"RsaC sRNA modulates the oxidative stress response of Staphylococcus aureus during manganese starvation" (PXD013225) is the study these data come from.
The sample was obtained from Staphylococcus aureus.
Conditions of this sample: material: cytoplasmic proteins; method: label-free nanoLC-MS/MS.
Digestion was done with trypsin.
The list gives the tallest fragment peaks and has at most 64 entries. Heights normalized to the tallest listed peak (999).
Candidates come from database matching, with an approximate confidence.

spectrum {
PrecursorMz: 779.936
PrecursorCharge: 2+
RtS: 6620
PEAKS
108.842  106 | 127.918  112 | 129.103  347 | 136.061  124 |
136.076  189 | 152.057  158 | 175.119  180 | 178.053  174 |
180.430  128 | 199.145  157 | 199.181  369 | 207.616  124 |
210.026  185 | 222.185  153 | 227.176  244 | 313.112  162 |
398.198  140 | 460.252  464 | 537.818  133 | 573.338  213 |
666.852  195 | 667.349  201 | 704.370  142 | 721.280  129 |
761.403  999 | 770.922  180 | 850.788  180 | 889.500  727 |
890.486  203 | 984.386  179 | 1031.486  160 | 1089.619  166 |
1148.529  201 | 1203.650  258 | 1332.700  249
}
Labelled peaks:
mz,ion
175.12,y1+
199.18,a2+
227.18,b2+
460.25,y4+
573.34,y5+
666.85,y12++
667.35,y12++ 13C
704.37,y6+
761.40,y7+
770.92,precursor-H2O++
889.50,y8+
1089.62,y10+
1203.65,y11+
1332.70,y12+
Leading candidate: LIENSIKGMLPSTR
Assignment confidence: 99%
Theoretical neutral mass: 1557.8549 Da | Share of listed intensity explained: 57% | Backbone bonds with an ion: 9 of 13 | Protein's organism: Staphylococcus aureus | Residues whose order the peaks leave open: S5-I6, P11-T13